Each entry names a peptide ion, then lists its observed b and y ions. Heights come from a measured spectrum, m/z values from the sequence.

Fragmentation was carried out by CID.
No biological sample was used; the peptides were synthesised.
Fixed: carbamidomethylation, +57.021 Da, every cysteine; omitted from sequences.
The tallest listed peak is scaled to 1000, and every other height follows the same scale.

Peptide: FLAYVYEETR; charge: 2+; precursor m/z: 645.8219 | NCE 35
261.160,310 "b2+"
276.167,70 "y2+"
332.197,280 "b3+"
398.695,10 "y6++"
405.209,80 "y3+"
495.260,190 "b4+"
515.746,110 "y8++"
534.252,180 "y4+"
572.288,30 "y9++"
594.329,410 "b5+"
697.315,1000 "y5+"
757.392,120 "b6+"
796.384,670 "y6+"
886.435,80 "b7+"
959.447,570 "y7+"
1015.477,70 "b8+"
1030.484,980 "y8+"
1116.525,200 "b9+"
1143.568,20 "y9+"

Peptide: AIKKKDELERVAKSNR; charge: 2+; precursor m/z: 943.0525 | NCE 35
289.162,21 "y2+"
313.223,21 "b3+"
376.194,73 "y3+"
441.318,115 "b4+"
504.289,104 "y4+"
528.308,31 "b9++"
536.815,31 "y9++"
569.413,104 "b5+"
575.326,104 "y5+"
601.336,375 "y10++"
655.893,73 "b11++"
658.849,94 "y11++"
674.394,333 "y6+"
684.440,500 "b6+"
691.412,62 "b12++"
722.897,135 "y12++"
755.459,156 "b13++"
786.944,177 "y13++"
798.975,31 "b14++"
813.483,344 "b7+"
830.495,417 "y7+"
850.992,115 "y14++"
855.997,177 "b15++"
907.534,52 "y15++"
926.567,1000 "b8+"
959.538,21 "y8+"
1055.609,479 "b9+"
1072.622,146 "y9+"
1201.665,1000 "y10+"
1211.711,177 "b10+"
1310.779,83 "b11+"
1316.692,104 "y11+"
1381.816,115 "b12+"
1444.787,10 "y12+"
1509.911,125 "b13+"
1596.943,31 "b14+"
1710.986,271 "b15+"

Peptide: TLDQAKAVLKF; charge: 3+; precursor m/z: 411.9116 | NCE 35
166.086,160 "y1+"
215.139,110 "b2+"
294.181,30 "y2+"
329.182,60 "b6++"
330.166,20 "b3+"
353.237,10 "y6++"
388.755,30 "y7++"
452.784,40 "y8++"
506.334,30 "y4+"
510.298,1000 "y9++"
529.262,20 "b5+"
534.824,290 "b10++"
566.840,170 "y10++"
577.371,20 "y5+"
657.357,90 "b6+"

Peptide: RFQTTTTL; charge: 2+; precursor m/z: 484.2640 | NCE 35
233.150,541 "y2+"
304.177,27 "b2+"
334.197,270 "y3+"
418.717,406 "b7++"
432.235,270 "b3+"
435.245,135 "y4+"
533.283,189 "b4+"
536.293,243 "y5+"
634.331,514 "b5+"
664.351,27 "y6+"
735.378,973 "b6+"
836.426,1000 "b7+"

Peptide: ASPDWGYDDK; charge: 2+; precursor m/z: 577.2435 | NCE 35
262.140,10 "y2+"
498.209,1000 "y8++"
541.725,20 "y9++"
557.235,20 "b5+"
597.251,30 "y5+"
783.331,20 "y6+"
995.411,90 "y8+"

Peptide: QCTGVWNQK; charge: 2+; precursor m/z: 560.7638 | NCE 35
275.171,40 "y2+"
289.096,60 "b2+"
389.214,260 "y3+"
390.144,50 "b3+"
416.719,60 "y7++"
447.166,10 "b4+"
496.735,20 "y8++"
546.234,60 "b5+"
575.294,1000 "y4+"
674.362,70 "y5+"
731.383,150 "y6+"
732.313,60 "b6+"
832.431,200 "y7+"
846.356,20 "b7+"
974.415,20 "b8+"
992.462,20 "y8+"

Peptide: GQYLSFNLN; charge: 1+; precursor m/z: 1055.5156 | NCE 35
349.151,32 "b3+"
462.235,106 "b4+"
507.256,32 "y4+"
549.267,32 "b5+"
594.288,96 "y5+"
696.335,149 "b6+"
707.372,117 "y6+"
810.378,128 "b7+"
870.436,245 "y7+"
923.462,1000 "b8+"